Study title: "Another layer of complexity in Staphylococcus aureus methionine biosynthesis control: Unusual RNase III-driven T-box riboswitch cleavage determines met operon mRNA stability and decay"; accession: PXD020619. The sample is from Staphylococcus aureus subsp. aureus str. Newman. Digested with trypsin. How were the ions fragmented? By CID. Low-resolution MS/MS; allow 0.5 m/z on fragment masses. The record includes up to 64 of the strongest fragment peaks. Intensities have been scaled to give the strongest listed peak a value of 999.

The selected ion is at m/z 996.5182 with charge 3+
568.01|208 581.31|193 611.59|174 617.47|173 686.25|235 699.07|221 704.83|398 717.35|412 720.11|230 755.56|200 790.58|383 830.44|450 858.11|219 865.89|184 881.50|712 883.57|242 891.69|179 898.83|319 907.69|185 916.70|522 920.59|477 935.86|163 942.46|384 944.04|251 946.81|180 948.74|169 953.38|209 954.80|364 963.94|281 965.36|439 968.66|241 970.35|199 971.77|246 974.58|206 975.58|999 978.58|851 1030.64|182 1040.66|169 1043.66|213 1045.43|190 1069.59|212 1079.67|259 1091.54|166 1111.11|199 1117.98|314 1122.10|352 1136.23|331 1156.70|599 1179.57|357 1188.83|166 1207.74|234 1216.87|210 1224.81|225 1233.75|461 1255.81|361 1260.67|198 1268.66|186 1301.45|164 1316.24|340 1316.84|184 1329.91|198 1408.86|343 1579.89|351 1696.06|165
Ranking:
  RLAYLDSTATSQTPVQVLNVLEDYYK, 0.90
Formula: C134H211N33O44; Cleavages seen: 10 of 25; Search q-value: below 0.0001; Protein: Probable cysteine desulfurase (sufS, A0A0H3K6Y0); Protein positions: 29-54; Protein's organism: Staphylococcus aureus; Precursor neutral mass: 2986.533 Da; Order not fixed by the main ion series: R1-L5, D6-T8, A9-T10, Q12-T13, P14-Q16, N19-V20, E22-K26
Fragment matches:
| m/z | ion |
|---|---|
| 717.35 | y_5+ |
| 830.44 | y_6+ |
| 1043.66 | y_8+ |
| 1156.70 | y_9+ |
| 1255.81 | y_10+ |
| 1579.89 | y_13+ |
| 790.58 | y_13++ |
| 948.74 | y_16++ |
| 617.47 | b_5+ |
| 920.59 | b_8+ |
| 1179.57 | b_11+ |
| 1408.86 | b_13+ |
| 704.83 | b_13++ |
| 916.70 | b_17++ |
| 1079.67 | b_20++ |
| 1136.23 | b_21++ |
| 974.58 | b_9-NH3+ |
| 858.11 | b_16-H2O++ |
| 907.69 | b_17-H2O++ |